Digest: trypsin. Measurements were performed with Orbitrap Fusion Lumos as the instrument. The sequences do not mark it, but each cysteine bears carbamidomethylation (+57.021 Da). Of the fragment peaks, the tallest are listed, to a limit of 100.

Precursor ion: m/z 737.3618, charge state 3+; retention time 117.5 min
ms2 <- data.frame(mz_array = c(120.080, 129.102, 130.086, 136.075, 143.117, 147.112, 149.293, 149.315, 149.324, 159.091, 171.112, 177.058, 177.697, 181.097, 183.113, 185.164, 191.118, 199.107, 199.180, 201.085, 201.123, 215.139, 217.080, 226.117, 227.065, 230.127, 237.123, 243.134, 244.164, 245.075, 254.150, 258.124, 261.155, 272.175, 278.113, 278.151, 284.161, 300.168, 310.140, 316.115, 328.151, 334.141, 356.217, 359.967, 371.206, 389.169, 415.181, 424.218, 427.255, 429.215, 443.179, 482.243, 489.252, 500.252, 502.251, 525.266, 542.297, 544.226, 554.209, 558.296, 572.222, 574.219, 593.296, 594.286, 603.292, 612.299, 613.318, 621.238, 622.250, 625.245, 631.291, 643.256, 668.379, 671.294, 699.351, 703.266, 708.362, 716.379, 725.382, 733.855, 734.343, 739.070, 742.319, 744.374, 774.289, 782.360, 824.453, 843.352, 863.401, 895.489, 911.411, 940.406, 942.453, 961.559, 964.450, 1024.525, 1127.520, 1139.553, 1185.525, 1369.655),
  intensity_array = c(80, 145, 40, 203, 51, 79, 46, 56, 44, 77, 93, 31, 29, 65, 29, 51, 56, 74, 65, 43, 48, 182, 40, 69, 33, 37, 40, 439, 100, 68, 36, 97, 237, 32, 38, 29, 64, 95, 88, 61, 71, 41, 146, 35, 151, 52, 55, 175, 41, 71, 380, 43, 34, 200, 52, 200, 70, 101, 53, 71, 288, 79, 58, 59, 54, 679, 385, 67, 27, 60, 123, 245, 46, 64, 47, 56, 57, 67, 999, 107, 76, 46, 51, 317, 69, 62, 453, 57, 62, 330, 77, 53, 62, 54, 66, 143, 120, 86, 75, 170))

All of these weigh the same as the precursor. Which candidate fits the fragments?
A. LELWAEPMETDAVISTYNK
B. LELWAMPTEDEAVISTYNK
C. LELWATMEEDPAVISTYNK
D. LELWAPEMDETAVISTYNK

Final answer: B, LELWAMPTEDEAVISTYNK. Tally of matched b and y ions: 11 for A, 16 for B, 11 for C and 11 for D.

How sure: 99%
Fragment matches: 147.11 y1; 261.16 y2; 424.22 y3; 525.27 y4; 612.30 y5; 725.38 y6; 824.45 y7; 895.49 y8; 1024.53 y9; 1139.55 y10; 1369.66 y12; 733.86 y13(2+); 243.13 b2; 356.22 b3; 542.30 b4; 744.37 b6; 129.10 y1-18; 130.09 y1-17; 594.29 y5-18; 708.36 y6-17; 215.14 a2; 716.38 a6; 143.12 internal AV-28; 171.11 internal AV; 181.10 internal PT-18; 183.11 internal IS-18; 199.11 internal PT; 201.12 internal IS; 217.08 internal ED-28; 227.07 internal ED-18; 230.13 internal WA-28; 245.08 internal ED; 258.12 internal WA; 272.18 internal LW-28; 278.11 internal YN; 300.17 internal LW; 310.14 internal PTE-18; 316.12 internal DEA; 328.15 internal PTE; 371.21 internal LWA; 415.18 internal DEAV; 429.22 internal ELW; 443.18 internal PTED; 500.25 internal ELWA; 502.25 internal LWAM; 572.22 internal PTEDE; 643.26 internal PTEDEA; 136.08 immonium Y; 159.09 immonium W